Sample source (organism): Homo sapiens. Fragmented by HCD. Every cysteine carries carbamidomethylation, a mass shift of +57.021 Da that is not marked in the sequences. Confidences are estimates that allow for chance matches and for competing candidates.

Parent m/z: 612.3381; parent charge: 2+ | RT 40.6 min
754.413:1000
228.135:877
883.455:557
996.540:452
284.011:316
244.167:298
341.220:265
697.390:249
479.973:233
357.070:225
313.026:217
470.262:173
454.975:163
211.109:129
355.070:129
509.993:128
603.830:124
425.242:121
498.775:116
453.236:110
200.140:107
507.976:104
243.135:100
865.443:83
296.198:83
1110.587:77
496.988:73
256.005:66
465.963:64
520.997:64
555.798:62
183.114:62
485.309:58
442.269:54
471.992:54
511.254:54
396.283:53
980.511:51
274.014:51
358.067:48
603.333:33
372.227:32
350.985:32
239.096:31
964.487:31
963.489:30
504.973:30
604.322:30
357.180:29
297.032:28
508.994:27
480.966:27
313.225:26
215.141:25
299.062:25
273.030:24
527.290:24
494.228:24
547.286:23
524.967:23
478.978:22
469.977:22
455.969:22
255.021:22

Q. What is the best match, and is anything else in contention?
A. LNLEGPDLQPK - 0.99

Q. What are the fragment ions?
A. y7 754.413 | b2 228.135 | y8 883.455 | y9 996.540 | y2 244.167 | b3 341.220 | y6 697.390 | b4 470.262 | b2-NH3 211.109 | p-NH3^2 603.830 | y9^2 498.775 | b4-NH3 453.236 | a2 200.140 | int. LE 243.135 | y8-H2O 865.443 | y10 1110.587 | y10^2 555.798 | y4 485.309 | a4 442.269 | b9 980.511 | p-H2O^2 603.333 | y3 372.227 | b9-NH3+i 964.487 | b9-NH3 963.489 | int. NLE 357.180 | a3 313.225 | int. LE-CO 215.141 | b5 527.290 | y10-NH3^2 547.286

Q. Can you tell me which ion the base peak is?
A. Peak at m/z 754.413, assigned y7: the last 7 residues (GPDLQPK), charge 1+.